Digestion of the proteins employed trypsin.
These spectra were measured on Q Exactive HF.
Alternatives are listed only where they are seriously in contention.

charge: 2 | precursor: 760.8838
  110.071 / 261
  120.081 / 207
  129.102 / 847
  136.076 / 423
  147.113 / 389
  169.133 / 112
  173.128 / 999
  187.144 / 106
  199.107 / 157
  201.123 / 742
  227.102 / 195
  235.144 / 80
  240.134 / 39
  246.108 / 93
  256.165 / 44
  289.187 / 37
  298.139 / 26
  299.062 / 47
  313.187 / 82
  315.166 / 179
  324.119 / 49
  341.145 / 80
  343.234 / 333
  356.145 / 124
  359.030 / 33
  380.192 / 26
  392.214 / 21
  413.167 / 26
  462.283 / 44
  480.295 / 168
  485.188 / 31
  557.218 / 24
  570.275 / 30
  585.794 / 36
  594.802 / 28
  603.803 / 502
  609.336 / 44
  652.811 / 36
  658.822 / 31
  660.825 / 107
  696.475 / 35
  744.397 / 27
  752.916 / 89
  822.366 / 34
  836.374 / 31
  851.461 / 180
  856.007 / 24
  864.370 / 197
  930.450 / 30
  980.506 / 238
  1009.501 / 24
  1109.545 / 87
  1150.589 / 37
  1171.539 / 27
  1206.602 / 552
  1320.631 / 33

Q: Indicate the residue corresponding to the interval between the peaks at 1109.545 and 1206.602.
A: A gap of 97.057 fits proline (P), residue mass 97.053.

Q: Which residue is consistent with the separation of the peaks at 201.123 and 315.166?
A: Peak-to-peak difference 114.043; matches asparagine (N), residue mass 114.043.

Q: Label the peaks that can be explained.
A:
m/z 110.07: imm. H
m/z 129.10: y1-18
m/z 147.11: y1
m/z 173.13: a2
m/z 199.11: int PE-28
m/z 201.12: b2
m/z 227.10: int PE
m/z 298.14: b3-17
m/z 315.17: b3
m/z 341.15: int NPE
m/z 343.23: y3
m/z 356.15: int PEE
m/z 380.19: int IEH
m/z 462.28: y4-18
m/z 480.30: y4
m/z 485.19: int PEEE
m/z 594.80: y10-18^2+
m/z 603.80: y10^2+
m/z 609.34: y5
m/z 660.83: y11^2+
m/z 851.46: y7
m/z 980.51: y8
m/z 1109.55: y9
m/z 1206.60: y10
m/z 1320.63: y11

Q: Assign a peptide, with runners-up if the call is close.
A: SLNPEEEIEHPVK
Certainty: very strong, 99%
Close rivals: none found

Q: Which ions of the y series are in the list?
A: y1, y3, y4, y5, y7, y8, y9, y10 and y11.

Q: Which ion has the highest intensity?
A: m/z 173.128 is due to a2, that is, the first 2 residues (SL), charge 1+, minus CO.

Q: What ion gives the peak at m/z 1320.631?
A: You are looking at y11 at m/z 1320.631, which corresponds to the last 11 residues (NPEEEIEHPVK), charge 1+.